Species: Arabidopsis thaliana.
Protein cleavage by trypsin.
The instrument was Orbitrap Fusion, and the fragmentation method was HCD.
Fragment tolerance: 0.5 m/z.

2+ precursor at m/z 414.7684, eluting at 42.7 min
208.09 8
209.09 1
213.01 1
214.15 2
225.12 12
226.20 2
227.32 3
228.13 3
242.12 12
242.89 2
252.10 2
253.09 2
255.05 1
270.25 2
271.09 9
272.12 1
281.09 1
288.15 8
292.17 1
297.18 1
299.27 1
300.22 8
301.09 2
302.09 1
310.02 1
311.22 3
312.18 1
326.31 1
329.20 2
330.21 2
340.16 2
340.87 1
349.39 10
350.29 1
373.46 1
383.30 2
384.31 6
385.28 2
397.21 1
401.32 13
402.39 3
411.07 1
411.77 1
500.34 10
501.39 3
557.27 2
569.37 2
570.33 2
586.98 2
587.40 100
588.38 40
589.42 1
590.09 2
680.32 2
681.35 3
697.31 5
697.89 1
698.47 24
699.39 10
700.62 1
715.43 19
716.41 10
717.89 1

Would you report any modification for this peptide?
No, nothing to report.

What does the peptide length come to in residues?
Peptide length = 7 residues.

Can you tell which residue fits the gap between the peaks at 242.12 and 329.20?
The gap is 87.08, which matches serine (S), residue mass 87.03.

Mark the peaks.
288.15: y2
401.32: y3
500.34: y4
587.40: y5
715.43: y6
242.12: b2
329.20: b3
271.09: y2-NH3
383.30: y3-H2O
384.31: y3-NH3
569.37: y5-H2O
698.47: y6-NH3
349.39: y6-H2O^2+
225.12: b2-NH3
311.22: b3-H2O
214.15: a2
402.39: y3 13C
501.39: y4 13C
588.38: y5 13C
699.39: y6-NH3 13C
716.41: y6 13C

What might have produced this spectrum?
LQSVLLR
Confidence in the match: 99%
Also possible: none close

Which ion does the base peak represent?
Peak m/z 587.40 -> y5: the last 5 residues (SVLLR), charge 1+.

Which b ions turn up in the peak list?
b2 and b3.